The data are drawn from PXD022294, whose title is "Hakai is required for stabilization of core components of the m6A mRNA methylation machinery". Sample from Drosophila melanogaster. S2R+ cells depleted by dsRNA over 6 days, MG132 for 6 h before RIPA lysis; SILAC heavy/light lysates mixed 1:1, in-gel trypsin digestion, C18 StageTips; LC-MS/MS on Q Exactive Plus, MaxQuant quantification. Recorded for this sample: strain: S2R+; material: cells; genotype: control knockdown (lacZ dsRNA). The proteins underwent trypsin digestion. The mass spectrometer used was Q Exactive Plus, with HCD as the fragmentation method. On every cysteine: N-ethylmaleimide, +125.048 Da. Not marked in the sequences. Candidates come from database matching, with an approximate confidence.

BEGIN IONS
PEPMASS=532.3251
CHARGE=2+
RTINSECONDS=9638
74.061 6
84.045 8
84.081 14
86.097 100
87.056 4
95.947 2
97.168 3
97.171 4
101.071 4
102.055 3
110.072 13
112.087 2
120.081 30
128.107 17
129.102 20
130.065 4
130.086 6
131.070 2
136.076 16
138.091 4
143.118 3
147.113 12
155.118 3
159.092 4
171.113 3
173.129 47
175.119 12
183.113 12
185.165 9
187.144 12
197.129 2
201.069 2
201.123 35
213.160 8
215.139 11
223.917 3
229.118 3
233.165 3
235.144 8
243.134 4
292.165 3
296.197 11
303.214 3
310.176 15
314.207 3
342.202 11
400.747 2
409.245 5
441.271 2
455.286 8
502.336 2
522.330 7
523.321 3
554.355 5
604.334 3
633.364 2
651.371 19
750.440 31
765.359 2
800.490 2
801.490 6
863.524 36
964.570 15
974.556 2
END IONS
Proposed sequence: VTLVELVYK
Match probability: 99%
Formula: C51H86N10O14; Monoisotopic mass: 1062.6325 Da; Mass error: +3.0 ppm; Intensity explained: 76%; Backbone bonds with an ion: 8 of 8; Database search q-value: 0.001; Organism: Drosophila melanogaster; Order not fixed by the main ion series: none
Fragment ions:
| m/z | ion |
|---|---|
| 74.061 | T immonium |
| 84.045 | E-H2O immonium |
| 84.081 | K-NH3 immonium |
| 86.097 | L/I immonium |
| 102.055 | E immonium |
| 129.102 | y1-H2O |
| 130.086 | y1-NH3 |
| 136.076 | Y immonium |
| 147.113 | y1 |
| 173.129 | a2 |
| 183.113 | b2-H2O |
| 185.165 | int(LV-CO) |
| 187.144 | int(TL-CO) |
| 197.129 | int(TL-H2O) |
| 201.123 | b2 |
| 213.160 | int(LV) |
| 215.139 | int(TL) |
| 229.118 | int(VE) |
| 243.134 | int(EL) |
| 292.165 | y2-H2O |
| 296.197 | b3-H2O |
| 310.176 | y2 |
| 314.207 | b3 |
| 342.202 | int(LVE) |
| 409.245 | y3 |
| 441.271 | int(VELV) |
| 455.286 | int(LVEL) |
| 522.330 | y4 |
| 523.321 | parent-H2O 2+ |
| 633.364 | y5-H2O |
| 651.371 | y5 |
| 750.440 | y6 |
| 863.524 | y7 |
| 964.570 | y8 |